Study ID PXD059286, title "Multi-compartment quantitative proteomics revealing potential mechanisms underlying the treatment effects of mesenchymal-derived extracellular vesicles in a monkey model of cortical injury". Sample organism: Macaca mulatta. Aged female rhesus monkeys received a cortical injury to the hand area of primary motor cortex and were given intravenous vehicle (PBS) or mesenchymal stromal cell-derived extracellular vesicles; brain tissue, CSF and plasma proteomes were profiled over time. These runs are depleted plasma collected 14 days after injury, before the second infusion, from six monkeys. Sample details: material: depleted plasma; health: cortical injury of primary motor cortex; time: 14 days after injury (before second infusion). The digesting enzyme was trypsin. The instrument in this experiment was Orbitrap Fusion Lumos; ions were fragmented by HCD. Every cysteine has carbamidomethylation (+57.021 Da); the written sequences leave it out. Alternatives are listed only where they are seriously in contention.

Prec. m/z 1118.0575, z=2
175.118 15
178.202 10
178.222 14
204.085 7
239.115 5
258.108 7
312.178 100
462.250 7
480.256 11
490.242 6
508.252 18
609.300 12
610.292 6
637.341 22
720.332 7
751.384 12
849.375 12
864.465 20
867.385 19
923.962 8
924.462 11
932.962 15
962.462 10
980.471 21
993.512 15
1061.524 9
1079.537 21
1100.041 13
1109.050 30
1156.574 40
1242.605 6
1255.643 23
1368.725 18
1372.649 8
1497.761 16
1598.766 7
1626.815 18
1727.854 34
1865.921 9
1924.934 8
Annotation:
- 312.18: y2+
- 1156.57: y9+
- 1727.85: y14+
- 1109.05: prec-H2O++
- 1255.64: y10+
- 637.34: y5+
- 1079.54: b10+
- 980.47: b9+
- 864.47: y7+
- 867.39: b8+
- 508.25: b5+
- 1368.73: y11+
- 1626.82: y13+
- 1497.76: y12+
- 993.51: y8+
- 932.96: y15++
- 175.12: y1+
- 751.38: y6+
- 609.30: b6+
- 849.38: b8-H2O+
- 924.46: y15-H2O++ isotope
- 480.26: a5+
- 962.46: b17++
- 1061.52: b10-H2O+
- 923.96: y15-H2O++
- 720.33: b7-H2O+
- 258.11: b3+
- 1598.77: b14+
- 490.24: b5-H2O+
- 1242.61: b11+
- 239.12: internal HT
Likeliest peptide: EGAIHTEELVYELNPLDHR [99%]
PTMs: none
Formula: C98H151N27O33
Mass error: +1.6 ppm
Bond coverage: 14 of 18
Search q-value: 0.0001
Precursor neutral mass: 2234.100 Da
Order not fixed by the main ion series: E1-A3, P15-D17